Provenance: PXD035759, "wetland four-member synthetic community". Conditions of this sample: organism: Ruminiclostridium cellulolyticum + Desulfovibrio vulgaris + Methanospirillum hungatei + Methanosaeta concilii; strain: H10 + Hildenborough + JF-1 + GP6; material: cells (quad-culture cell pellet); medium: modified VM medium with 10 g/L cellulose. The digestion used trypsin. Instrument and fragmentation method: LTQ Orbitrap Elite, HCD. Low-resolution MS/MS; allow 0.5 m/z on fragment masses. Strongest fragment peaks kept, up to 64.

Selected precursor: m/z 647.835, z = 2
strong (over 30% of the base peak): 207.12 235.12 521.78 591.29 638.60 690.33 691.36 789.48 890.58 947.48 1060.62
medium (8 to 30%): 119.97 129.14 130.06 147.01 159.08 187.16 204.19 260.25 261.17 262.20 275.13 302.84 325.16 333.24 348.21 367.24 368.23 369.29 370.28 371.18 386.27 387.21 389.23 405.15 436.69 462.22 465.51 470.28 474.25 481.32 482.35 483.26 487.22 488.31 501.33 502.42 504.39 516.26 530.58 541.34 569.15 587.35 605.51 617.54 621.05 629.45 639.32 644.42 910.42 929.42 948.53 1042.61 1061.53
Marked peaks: y1 +K at 147.01, y2 +G at 204.19, y3 +A at 275.13, y4 +N at 389.23, y5 +D at 504.39, y6 +S at 591.29, y7 +V at 690.33, y8 +V at 789.48, y9 +T at 890.58, y10 +G at 947.48, y10 2+ at 474.25, y11 +L at 1060.62, b2 +SF at 235.12, b3 +L at 348.21, b4 +G at 405.15, y1-H2O at 129.14, y2-NH3 at 187.16, y5-NH3 at 487.22, y11-H2O at 1042.61, b5-H2O at 488.31, b6-H2O at 587.35, a2 at 207.12, precursor-H2O 2+ at 638.60, F immonium at 119.97, y7 M+1 at 691.36, y10 M+1 at 948.53, y11 M+1 at 1061.53
Rank 1: SFLGTVVSDNAGK, almost certain, 99%
Mods: none; Calculated monoisotopic mass: 1293.6565 Da; Intensity explained: 65%; From protein: SLH domain-containing protein (Ccel_3399, B8I1Q2); Location: 835-847; Protein's organism: Ruminiclostridium cellulolyticum; Measured neutral mass: 1293.655 Da; Stretches of unproven order: S1-F2